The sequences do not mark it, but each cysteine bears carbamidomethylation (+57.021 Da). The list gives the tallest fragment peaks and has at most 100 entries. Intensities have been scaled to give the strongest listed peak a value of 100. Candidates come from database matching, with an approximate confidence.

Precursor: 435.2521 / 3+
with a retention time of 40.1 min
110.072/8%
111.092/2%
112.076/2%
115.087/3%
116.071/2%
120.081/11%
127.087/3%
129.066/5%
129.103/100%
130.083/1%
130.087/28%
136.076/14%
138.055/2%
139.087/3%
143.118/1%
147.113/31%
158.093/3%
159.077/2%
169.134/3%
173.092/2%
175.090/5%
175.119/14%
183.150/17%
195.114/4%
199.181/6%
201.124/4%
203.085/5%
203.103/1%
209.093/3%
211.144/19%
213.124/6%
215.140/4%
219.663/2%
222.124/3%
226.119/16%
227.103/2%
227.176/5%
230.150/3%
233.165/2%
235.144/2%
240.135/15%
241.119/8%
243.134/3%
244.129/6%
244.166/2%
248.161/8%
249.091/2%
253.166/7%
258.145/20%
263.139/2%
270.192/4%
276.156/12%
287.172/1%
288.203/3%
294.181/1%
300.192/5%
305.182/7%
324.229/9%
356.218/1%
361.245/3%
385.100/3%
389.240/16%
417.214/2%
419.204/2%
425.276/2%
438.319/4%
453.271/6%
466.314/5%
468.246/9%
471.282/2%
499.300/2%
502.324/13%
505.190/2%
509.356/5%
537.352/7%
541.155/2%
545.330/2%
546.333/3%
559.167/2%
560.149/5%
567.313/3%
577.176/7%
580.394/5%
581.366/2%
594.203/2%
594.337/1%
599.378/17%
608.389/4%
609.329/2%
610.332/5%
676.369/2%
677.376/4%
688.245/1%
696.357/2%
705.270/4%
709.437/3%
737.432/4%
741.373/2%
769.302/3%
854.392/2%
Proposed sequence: LRPVAAEVYGTK - near certain, 99%
Modifications: none
Chemical formula: C59H98N16O17
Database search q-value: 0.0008
Organism: Mus musculus
Residues the ladder does not order: L1-R2, P3-V4
Assigned peaks: y2-NH3^2+ (116.071); b2-NH3^2+ (127.087); y1-H2O (129.103); y1-NH3 (130.087); imm(Y) (136.076); y1 (147.113); b3-H2O^2+ (175.119); y2-H2O (230.150); y2 (248.161); b2-NH3 (253.166); b2 (270.192); y3-H2O (287.172); y3 (305.182); a4 (438.319); b4 (466.314); y4 (468.246); a5 (509.356); b5 (537.352); y5 (567.313); a6 (580.394); b6 (608.389); y6 (696.357); a7 (709.437); b7 (737.432)

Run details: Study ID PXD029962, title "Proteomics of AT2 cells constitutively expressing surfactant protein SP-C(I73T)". The material is from Mus musculus. Proteomic comparison of isolated lung alveolar type 2 cells from postnatal day 21 mice. Mice carry the surfactant protein C I73T knock-in mutation, with or without AT2-specific Emc3 deletion, and are compared with controls. The aim is to see how Emc3 loss changes the proteome altered by the mutation. Proteins were proteolysed with trypsin. Fragmentation: HCD; instrument: Q Exactive HF.